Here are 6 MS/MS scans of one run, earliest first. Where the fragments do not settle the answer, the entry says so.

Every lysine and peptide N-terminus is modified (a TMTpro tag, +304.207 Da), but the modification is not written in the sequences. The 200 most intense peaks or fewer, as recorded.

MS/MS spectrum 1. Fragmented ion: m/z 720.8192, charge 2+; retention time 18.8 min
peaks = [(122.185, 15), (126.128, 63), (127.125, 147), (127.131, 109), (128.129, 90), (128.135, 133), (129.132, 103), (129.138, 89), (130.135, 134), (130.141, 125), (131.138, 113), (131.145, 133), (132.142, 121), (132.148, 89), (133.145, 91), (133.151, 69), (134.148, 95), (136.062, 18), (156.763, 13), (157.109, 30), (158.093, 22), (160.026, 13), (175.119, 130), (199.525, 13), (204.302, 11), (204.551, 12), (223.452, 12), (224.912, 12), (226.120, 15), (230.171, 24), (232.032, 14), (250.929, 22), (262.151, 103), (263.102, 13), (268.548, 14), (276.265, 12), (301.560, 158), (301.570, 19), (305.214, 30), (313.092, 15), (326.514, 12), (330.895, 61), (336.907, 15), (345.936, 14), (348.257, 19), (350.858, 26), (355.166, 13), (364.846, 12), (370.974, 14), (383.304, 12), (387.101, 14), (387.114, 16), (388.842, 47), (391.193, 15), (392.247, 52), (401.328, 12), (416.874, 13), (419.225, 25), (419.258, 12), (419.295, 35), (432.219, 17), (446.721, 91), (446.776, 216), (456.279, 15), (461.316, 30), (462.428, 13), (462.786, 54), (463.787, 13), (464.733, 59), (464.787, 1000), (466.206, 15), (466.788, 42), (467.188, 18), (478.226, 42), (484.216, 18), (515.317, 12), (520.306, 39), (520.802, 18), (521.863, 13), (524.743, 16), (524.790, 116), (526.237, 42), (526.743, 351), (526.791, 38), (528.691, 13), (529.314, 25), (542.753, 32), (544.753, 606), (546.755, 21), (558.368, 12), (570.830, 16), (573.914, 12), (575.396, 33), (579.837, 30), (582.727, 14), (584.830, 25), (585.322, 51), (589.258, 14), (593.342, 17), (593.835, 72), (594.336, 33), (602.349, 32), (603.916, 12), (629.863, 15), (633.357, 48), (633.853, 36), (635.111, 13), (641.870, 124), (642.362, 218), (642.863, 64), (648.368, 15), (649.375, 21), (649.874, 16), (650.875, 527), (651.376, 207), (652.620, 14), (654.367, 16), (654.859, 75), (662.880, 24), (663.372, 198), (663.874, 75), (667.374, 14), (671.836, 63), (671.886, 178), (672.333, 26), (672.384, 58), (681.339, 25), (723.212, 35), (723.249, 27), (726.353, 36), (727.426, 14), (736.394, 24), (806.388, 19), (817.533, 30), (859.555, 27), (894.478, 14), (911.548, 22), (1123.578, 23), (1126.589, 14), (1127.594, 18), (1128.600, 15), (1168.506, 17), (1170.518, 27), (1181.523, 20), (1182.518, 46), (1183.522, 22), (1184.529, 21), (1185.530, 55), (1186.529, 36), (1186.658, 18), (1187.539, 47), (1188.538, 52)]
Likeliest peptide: SQFS(ph)ESESR
Probability: 90%
Precursor error: -1.1 ppm; Share of listed intensity explained: 26%; Order taken from the database: S4-E5
Annotation: tag reporter at 126.128, tag reporter at 127.125, tag reporter at 127.131, tag reporter at 128.129, tag reporter at 128.135, tag reporter at 129.132, tag reporter at 129.138, tag reporter at 130.135, tag reporter at 130.141, tag reporter at 131.138, tag reporter at 131.145, tag reporter at 132.142, tag reporter at 132.148, tag reporter at 133.145, tag reporter at 133.151, tag reporter at 134.148, y1-18 at 157.109, y1-17 at 158.093, y1 at 175.119, y2 at 262.151, whole tag at 305.214, y3 at 391.193, b1 at 392.247, y4 at 478.226, b2 at 520.306, y5-18 at 589.258, b3 at 667.374, precursor-98(2+) at 671.836, precursor-98(2+)+i at 672.333, b4-98 at 736.394

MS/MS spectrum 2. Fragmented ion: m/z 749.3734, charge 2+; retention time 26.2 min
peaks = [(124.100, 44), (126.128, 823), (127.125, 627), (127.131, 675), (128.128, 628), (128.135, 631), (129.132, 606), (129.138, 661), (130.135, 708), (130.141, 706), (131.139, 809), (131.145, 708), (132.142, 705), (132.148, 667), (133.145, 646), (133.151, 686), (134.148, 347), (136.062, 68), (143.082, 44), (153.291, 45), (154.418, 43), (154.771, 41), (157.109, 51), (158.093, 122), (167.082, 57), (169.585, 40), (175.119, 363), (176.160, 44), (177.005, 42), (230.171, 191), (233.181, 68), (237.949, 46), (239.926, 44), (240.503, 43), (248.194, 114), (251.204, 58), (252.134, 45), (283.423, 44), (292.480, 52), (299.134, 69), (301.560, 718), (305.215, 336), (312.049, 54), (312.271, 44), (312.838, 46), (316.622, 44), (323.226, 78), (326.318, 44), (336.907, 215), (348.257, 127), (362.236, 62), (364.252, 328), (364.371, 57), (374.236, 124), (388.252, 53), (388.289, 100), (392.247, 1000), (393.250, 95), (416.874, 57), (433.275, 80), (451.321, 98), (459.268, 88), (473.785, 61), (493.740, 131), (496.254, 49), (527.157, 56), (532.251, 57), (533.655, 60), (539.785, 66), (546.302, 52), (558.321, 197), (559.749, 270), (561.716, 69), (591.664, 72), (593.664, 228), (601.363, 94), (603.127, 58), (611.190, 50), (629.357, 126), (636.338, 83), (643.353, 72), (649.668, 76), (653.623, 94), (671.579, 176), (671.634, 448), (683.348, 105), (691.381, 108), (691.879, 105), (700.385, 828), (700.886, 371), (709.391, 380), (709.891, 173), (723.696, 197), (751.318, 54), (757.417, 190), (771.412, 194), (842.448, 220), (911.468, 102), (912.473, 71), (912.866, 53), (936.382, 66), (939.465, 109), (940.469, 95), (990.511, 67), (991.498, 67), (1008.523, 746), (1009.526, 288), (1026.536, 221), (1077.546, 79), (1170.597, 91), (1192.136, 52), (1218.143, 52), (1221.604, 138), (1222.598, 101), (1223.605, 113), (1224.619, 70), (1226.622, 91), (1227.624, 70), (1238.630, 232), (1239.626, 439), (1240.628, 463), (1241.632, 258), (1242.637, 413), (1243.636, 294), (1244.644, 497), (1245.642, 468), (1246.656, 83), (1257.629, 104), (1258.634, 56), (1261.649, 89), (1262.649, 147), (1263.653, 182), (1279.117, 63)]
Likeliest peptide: SPS(ph)AAGPSGGGLR
Probability: 95%
Precursor error: +0.9 ppm; Share of listed intensity explained: 54%; From protein: Sphingosine 1-phosphate receptor 5 (S1pr5, Q91X56); Location: 340-352; Order taken from the database: P2-S3, A5-G6, G9-L12
Annotation: tag reporter at 126.128, tag reporter at 127.125, tag reporter at 127.131, tag reporter at 128.128, tag reporter at 128.135, tag reporter at 129.132, tag reporter at 129.138, tag reporter at 130.135, tag reporter at 130.141, tag reporter at 131.139, tag reporter at 131.145, tag reporter at 132.142, tag reporter at 132.148, tag reporter at 133.145, tag reporter at 133.151, tag reporter at 134.148, y1-18 at 157.109, y1-17 at 158.093, y1 at 175.119, internal-GPSG at 299.134, whole tag at 305.215, a1 at 364.252, b1 at 392.247, b1+i at 393.250, y5 at 459.268, y6 at 546.302, b3-98 at 558.321, b4-98 at 629.357, y7 at 643.353, y8-17 at 683.348, b6-98 at 757.417, y9 at 771.412, y10 at 842.448, y11-98 at 911.468, y11-98+i at 912.473, y12-98 at 1008.523, y12-98+i at 1009.526

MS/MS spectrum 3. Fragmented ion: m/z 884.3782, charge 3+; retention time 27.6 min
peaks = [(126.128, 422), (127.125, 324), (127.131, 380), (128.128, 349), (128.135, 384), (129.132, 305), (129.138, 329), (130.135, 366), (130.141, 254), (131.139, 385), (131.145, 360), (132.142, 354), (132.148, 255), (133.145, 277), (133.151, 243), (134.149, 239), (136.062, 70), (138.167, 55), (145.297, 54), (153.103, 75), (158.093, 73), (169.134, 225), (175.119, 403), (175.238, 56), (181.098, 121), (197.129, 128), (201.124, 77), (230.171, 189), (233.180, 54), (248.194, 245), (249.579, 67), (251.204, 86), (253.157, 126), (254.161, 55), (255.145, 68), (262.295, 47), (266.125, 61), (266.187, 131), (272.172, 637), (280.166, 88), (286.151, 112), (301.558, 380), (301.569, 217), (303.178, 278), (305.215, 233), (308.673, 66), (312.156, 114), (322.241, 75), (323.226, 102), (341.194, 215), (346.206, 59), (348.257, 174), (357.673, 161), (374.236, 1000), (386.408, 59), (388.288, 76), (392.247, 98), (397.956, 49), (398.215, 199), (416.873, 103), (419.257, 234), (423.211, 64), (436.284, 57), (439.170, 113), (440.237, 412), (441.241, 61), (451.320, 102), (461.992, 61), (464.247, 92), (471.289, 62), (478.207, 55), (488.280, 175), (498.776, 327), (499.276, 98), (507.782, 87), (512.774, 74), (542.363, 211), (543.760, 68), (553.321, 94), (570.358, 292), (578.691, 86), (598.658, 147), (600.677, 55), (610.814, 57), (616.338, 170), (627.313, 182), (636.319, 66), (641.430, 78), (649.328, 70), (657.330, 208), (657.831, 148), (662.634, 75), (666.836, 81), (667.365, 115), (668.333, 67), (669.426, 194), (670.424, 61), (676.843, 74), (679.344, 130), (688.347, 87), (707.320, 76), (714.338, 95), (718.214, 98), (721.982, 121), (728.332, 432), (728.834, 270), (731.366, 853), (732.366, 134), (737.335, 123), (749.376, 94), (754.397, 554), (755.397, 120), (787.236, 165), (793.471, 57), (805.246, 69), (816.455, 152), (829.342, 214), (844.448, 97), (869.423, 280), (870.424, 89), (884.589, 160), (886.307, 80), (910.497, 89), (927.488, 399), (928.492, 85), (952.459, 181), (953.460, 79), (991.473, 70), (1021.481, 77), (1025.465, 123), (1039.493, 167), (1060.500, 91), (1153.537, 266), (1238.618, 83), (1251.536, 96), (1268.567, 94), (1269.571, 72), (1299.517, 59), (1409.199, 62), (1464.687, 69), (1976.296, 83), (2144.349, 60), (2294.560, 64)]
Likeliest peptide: NS(ph)QDIT(ph)PVDNSM(ox)DSNIHQR
Probability: 98%
Precursor error: +2.7 ppm; Share of listed intensity explained: 47%; From protein: Neogenin (Neo1, P97798); Location: 1224-1242; Order taken from the database: S2-D4, I5-M12
Annotation: tag reporter at 126.128, tag reporter at 127.125, tag reporter at 127.131, tag reporter at 128.128, tag reporter at 128.135, tag reporter at 129.132, tag reporter at 129.138, tag reporter at 130.135, tag reporter at 130.141, tag reporter at 131.139, tag reporter at 131.145, tag reporter at 132.142, tag reporter at 132.148, tag reporter at 133.145, tag reporter at 133.151, tag reporter at 134.149, y1-17 at 158.093, y1 at 175.119, y2-17 at 286.151, y2 at 303.178, whole tag at 305.215, internal-PVD at 312.156, b1 at 419.257, y3-17 at 423.211, y3 at 440.237, y3+i at 441.241, b2-98 at 488.280, y4 at 553.321, b3-98 at 616.338, y5 at 667.365, y12-18(2+) at 707.320, b4-98 at 731.366, b4-98+i at 732.366, y6 at 754.397, y6+i at 755.397, b4 at 829.342, b5-98 at 844.448, y7 at 869.423, y7+i at 870.424, y8-64 at 952.459, y8-64+i at 953.460, b6-98 at 1025.465, y9-64 at 1039.493, y10-64 at 1153.537, y11-64 at 1268.567, y11-64+i at 1269.571, y13-64 at 1464.687

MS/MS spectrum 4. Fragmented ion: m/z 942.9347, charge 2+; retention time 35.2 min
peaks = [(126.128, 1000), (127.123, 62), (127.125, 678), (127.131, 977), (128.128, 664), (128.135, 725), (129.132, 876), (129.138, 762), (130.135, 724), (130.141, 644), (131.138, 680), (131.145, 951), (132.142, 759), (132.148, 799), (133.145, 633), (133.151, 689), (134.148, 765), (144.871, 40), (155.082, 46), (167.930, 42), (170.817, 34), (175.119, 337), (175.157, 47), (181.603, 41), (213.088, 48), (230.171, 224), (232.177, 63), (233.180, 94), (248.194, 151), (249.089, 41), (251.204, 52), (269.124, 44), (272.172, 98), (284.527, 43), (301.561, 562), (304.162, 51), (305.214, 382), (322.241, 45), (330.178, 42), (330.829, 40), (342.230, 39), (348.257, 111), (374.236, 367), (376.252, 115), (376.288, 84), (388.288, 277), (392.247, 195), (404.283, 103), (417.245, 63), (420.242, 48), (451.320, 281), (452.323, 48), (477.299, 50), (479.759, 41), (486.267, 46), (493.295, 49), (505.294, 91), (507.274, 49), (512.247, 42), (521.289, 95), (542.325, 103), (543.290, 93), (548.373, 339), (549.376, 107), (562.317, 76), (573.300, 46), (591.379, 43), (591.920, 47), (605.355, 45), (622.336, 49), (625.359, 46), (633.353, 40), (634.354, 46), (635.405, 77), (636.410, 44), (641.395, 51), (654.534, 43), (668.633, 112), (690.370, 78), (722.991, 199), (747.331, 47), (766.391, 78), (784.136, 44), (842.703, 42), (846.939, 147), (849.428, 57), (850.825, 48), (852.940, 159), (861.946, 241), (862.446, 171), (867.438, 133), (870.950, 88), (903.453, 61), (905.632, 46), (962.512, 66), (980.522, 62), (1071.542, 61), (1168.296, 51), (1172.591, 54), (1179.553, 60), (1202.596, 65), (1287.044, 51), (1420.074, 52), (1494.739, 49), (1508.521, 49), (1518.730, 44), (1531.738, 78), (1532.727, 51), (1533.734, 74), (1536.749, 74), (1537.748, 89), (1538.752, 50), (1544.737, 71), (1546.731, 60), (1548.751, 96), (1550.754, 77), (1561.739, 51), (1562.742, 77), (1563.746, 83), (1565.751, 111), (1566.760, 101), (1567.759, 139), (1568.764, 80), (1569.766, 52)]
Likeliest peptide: SETGSTISM(ox)SS(ph)LER
Probability: 75%
Other candidates: SETGSTISM(ox)S(ph)SLER (10%)
The peaks do not settle the modification site.
Annotation (best match): tag reporter at 126.128, tag reporter at 127.123, tag reporter at 127.125, tag reporter at 127.131, tag reporter at 128.128, tag reporter at 128.135, tag reporter at 129.132, tag reporter at 129.138, tag reporter at 130.135, tag reporter at 130.141, tag reporter at 131.138, tag reporter at 131.145, tag reporter at 132.142, tag reporter at 132.148, tag reporter at 133.145, tag reporter at 133.151, tag reporter at 134.148, y1 at 175.119, y2 at 304.162, whole tag at 305.214, b1 at 392.247, y3 at 417.245, y4-98 at 486.267, a2 at 493.295, b2 at 521.289, y5-98 at 573.300, b3 at 622.336, b5 at 766.391, b6-18 at 849.428, b6 at 867.438, b7-18 at 962.512, b7 at 980.522

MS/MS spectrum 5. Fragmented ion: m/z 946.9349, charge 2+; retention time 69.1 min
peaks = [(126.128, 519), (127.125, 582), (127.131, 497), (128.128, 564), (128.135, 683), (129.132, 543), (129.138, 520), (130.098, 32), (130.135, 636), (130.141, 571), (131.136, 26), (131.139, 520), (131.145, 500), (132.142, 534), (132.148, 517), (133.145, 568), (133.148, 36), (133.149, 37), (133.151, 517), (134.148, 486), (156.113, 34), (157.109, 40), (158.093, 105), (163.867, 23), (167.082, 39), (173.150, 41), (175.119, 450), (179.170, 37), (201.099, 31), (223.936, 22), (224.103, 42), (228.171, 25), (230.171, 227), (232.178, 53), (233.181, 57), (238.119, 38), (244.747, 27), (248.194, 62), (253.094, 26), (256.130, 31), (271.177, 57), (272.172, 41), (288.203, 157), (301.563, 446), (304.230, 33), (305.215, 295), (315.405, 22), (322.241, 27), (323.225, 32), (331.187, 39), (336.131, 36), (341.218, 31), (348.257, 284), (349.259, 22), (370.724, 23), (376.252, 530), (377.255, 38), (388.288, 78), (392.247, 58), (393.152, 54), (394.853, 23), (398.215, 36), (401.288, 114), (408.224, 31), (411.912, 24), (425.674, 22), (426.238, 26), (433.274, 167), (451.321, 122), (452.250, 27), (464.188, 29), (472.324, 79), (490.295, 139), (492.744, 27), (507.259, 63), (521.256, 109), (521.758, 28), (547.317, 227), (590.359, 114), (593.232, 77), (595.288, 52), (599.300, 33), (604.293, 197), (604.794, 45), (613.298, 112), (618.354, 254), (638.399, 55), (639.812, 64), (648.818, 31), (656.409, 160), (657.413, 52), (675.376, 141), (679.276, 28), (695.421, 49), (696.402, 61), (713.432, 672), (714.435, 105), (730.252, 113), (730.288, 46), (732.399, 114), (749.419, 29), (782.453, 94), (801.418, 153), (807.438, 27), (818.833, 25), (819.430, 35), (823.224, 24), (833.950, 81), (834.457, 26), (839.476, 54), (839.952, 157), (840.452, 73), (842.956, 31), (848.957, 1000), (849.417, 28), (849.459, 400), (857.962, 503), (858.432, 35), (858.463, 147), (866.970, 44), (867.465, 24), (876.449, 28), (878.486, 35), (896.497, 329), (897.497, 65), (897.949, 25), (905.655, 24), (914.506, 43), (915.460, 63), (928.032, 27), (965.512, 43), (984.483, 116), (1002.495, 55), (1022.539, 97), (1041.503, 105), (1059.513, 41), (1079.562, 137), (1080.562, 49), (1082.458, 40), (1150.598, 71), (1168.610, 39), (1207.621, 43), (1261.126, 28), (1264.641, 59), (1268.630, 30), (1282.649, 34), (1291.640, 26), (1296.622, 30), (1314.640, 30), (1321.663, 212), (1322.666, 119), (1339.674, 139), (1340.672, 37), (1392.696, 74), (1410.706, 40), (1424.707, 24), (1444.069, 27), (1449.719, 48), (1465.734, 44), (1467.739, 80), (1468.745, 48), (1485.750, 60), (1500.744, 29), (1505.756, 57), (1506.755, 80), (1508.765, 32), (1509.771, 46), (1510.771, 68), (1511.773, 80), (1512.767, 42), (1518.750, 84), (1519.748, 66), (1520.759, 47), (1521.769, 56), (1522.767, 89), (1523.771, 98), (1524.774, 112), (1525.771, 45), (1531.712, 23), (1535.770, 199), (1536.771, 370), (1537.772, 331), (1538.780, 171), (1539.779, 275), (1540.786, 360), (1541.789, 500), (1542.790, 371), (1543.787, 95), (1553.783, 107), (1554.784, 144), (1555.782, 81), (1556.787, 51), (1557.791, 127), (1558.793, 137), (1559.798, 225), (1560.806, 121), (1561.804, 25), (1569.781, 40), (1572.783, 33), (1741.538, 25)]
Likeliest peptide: AGGGAGGS(ph)GGS(ph)GPSAILR
Probability: 95%
Precursor error: +2.0 ppm; Share of listed intensity explained: 53%; From protein: Voltage-dependent calcium channel gamma-8 subunit (Cacng8, Q8VHW2); Location: 244-261; Order taken from the database: S8-S11, P13-S14
Annotation: tag reporter at 126.128, tag reporter at 127.125, tag reporter at 127.131, tag reporter at 128.128, tag reporter at 128.135, tag reporter at 129.132, tag reporter at 129.138, tag reporter at 130.135, tag reporter at 130.141, tag reporter at 131.136, tag reporter at 131.139, tag reporter at 131.145, tag reporter at 132.142, tag reporter at 132.148, tag reporter at 133.145, tag reporter at 133.148, tag reporter at 133.149, tag reporter at 133.151, tag reporter at 134.148, y1-18 at 157.109, y1-17 at 158.093, y1 at 175.119, internal-PSA-18 at 238.119, internal-PSA at 256.130, y2-17 at 271.177, y2 at 288.203, whole tag at 305.215, a1 at 348.257, a1+i at 349.259, b1 at 376.252, b1+i at 377.255, y3 at 401.288, b2 at 433.274, y4 at 472.324, b3 at 490.295, b4 at 547.317, a5 at 590.359, b5 at 618.354, y6-18 at 638.399, y6 at 656.409, y6+i at 657.413, b6 at 675.376, y7-18 at 695.421, y7-17 at 696.402, y7 at 713.432, y7+i at 714.435, b7 at 732.399, y8-98 at 782.453, b8-98 at 801.418, y9-98 at 839.476, b9-98 at 858.432, y10-98 at 896.497, y10-98+i at 897.497, precursor-98(2+) at 897.949, b10-98 at 915.460, b11-98 at 1082.458

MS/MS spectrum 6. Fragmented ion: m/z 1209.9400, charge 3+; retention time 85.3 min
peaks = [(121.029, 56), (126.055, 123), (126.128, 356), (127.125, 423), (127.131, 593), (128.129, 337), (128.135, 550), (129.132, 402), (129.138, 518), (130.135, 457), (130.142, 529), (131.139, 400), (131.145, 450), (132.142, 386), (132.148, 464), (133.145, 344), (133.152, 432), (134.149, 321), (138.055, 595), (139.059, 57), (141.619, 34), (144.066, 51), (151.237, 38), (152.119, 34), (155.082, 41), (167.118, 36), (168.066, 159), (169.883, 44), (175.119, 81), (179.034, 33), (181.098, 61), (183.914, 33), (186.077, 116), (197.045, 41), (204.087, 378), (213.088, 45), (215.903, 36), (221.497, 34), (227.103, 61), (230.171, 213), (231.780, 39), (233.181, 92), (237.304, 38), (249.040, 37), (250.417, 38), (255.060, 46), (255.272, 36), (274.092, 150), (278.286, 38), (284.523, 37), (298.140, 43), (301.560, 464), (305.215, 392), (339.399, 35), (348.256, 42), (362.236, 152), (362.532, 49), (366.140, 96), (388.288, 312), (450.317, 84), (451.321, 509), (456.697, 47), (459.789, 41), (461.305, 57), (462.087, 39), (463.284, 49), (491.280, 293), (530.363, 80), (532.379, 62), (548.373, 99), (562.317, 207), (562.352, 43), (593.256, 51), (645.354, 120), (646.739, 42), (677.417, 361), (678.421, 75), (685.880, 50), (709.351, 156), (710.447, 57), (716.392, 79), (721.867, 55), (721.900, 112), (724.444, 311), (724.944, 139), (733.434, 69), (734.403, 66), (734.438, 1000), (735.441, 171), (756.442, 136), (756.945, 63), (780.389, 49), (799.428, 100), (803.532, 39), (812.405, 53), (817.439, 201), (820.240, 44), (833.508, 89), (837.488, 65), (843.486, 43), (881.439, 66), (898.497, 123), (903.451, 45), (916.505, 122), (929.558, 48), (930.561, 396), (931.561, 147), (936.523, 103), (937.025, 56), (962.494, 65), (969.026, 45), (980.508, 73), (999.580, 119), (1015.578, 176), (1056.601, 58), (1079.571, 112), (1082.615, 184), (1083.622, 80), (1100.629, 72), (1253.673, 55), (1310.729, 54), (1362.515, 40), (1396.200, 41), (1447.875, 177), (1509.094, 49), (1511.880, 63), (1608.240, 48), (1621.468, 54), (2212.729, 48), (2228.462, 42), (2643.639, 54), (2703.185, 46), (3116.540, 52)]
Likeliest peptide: GEAM(ox)ATVVKPEES(ph)PAEVTS(ph)PVGPEK
Probability: 95%
Precursor error: -0.9 ppm; Share of listed intensity explained: 64%; From protein: SR-related and CTD-associated factor 4 (Scaf4, Q7TSH6); Location: 1149-1173; Order taken from the database: P10-S19, P23-E24
Annotation: tag reporter at 126.128, tag reporter at 127.125, tag reporter at 127.131, tag reporter at 128.129, tag reporter at 128.135, tag reporter at 129.132, tag reporter at 129.138, tag reporter at 130.135, tag reporter at 130.142, tag reporter at 131.139, tag reporter at 131.145, tag reporter at 132.142, tag reporter at 132.148, tag reporter at 133.145, tag reporter at 133.152, tag reporter at 134.149, internal-PAE at 298.140, whole tag at 305.215, b1 at 362.236, y1 at 451.321, a2 at 463.284, b2 at 491.280, b3 at 562.317, y2-18 at 562.352, b4-64 at 645.354, y3 at 677.417, y3+i at 678.421, b4 at 709.351, b5-64 at 716.392, y4 at 734.438, y4+i at 735.441, b9(2+) at 756.442, b9(2+)+i at 756.945, b5 at 780.389, b6-64 at 817.439, y5 at 833.508, b6 at 881.439, b7-64 at 916.505, y6 at 930.561, y6+i at 931.561, b7-18 at 962.494, b7 at 980.508, y7-98 at 999.580, b8-64 at 1015.578, b8 at 1079.571, y8-98 at 1100.629, b9-64 at 1447.875, b9 at 1511.880

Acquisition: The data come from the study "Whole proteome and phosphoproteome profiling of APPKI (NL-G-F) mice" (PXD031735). The origin of the sample is Mus musculus. Conditions of this sample: material: brain. Enzyme used for proteolysis: trypsin. Data were collected with HCD fragmentation on Q Exactive HF.